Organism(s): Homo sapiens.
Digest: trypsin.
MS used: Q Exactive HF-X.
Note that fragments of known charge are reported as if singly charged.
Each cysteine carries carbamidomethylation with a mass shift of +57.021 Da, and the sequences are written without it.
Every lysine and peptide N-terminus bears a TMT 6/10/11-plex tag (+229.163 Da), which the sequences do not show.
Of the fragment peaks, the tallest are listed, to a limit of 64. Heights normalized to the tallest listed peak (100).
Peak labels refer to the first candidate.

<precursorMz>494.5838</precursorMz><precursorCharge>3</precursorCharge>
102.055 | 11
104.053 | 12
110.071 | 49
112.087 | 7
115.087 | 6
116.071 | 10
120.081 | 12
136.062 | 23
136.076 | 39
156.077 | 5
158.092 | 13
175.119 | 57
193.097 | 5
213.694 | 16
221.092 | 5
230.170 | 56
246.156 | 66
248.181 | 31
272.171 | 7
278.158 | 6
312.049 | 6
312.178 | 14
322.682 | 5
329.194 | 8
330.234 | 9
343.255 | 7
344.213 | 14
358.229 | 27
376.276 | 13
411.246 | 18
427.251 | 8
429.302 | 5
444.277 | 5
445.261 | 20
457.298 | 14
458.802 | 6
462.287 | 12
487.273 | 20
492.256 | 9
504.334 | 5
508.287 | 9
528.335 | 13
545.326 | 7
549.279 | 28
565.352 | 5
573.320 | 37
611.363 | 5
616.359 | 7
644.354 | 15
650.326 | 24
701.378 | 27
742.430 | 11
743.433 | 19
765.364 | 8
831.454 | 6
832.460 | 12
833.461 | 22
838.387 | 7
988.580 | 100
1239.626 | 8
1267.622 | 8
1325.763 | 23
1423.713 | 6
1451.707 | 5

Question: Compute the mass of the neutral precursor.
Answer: 1480.730 Da [(m/z − 1.00728) × 3].

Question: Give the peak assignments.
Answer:
y1 +P: 116.07
y2 +R: 272.17
y3 +G: 329.19
y4 +Y: 492.26
y5 +G: 549.28
y6 +T: 650.33
y8 +GM: 838.39
b2 +GA: 358.23
b3 +S: 445.26
b4 +Q: 573.32
b5 +A: 644.35
b6 +G: 701.38
b3-H2O: 427.25
a2: 330.23
a4: 545.33
a5: 616.36
imm. M: 104.05
imm. R-NH3: 112.09
imm. Y: 136.08
intact tag: 230.17

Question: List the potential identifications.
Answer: GASQAGMTGYGRP 0.99

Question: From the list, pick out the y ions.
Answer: y1, y2, y3, y4, y5, y6 and y8.

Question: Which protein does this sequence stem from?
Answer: Transgelin (TAGLN, Q01995), residues 184 to 196.

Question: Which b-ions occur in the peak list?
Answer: b2, b3, b4, b5 and b6.

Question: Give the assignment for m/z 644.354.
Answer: The ion b5 gives the peak at m/z 644.354; it corresponds to the first 5 residues (GASQA), charge 1+.